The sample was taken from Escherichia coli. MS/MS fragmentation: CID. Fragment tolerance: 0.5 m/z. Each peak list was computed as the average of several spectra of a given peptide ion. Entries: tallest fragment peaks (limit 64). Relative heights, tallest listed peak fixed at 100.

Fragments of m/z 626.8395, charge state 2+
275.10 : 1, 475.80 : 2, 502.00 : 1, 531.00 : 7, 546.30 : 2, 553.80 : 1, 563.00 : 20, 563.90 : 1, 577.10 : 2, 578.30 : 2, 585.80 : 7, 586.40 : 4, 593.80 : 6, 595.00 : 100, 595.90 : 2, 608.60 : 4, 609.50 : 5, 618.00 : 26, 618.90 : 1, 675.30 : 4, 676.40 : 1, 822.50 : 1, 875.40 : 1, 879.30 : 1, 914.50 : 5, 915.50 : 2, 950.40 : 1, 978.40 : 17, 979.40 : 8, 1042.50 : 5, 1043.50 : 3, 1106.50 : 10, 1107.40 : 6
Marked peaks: 578.30 = y5, 546.30 = b4, 675.30 = b5 +E, 978.40 = b8 +M(ox)GV, 1106.50 = b9 +K, 618.00 = precursor-H2O^2, 676.40 = b5 iso1, 979.40 = b8 iso1, 1107.40 = b9 iso1
Putative peptide: FLREEM(ox)GVKK
Est. probability: 0.99
Alternative assignments: none
Modifications: oxidation on M6; Chemical formula: C55H93N15O16S; Stretches of unproven order: F1-E4, M6-V8